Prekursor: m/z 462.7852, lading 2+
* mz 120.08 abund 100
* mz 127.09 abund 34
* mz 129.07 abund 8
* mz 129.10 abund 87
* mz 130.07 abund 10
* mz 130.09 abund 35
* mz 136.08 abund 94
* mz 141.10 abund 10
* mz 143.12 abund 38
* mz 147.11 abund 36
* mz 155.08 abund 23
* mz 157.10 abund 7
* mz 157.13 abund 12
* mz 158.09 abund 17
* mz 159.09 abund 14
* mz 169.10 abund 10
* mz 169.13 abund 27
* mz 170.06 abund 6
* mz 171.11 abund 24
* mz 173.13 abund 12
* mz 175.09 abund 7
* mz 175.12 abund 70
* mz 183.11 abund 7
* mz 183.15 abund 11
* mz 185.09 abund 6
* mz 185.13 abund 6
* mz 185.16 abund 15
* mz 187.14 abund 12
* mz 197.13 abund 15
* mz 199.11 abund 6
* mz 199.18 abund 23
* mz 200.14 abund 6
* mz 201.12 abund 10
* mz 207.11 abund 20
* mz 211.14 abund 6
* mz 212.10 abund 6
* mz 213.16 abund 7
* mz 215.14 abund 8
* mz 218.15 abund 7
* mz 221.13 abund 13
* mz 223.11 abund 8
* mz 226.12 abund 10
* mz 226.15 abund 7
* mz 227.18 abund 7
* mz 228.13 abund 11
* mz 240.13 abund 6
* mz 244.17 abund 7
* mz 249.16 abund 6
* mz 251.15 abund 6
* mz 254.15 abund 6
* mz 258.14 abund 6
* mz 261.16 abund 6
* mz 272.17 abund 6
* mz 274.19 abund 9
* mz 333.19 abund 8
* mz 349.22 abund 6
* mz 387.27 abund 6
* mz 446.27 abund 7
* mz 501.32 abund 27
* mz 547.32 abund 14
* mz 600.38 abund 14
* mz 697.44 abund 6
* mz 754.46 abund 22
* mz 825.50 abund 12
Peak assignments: 175.12 = y1 | 143.12 = a2 | 501.32 = y4 | 171.11 = b2 | 754.46 = y7 | 158.09 = y1-NH3 | 600.38 = y5 | 825.50 = y8 | 228.13 = b3 | 226.12 = int. AGP | 274.19 = y2 | 387.27 = y3 | 697.44 = y6 | 200.14 = a3 | 349.22 = y6^2 | 254.15 = int. GPV
Interpretation: VAGPVNLVR (secure, 99%)
Calculated monoisotopic mass: 923.5553 Da; Error: +0.6 ppm; Backbone bonds with an ion: 8 of 8; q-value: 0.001; Measured neutral mass: 923.556 Da; Order taken from the database: none

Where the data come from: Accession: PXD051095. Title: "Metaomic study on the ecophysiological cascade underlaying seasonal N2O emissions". Proteins were proteolysed with trypsin. MS/MS on Q Exactive Plus, fragmentation by HCD.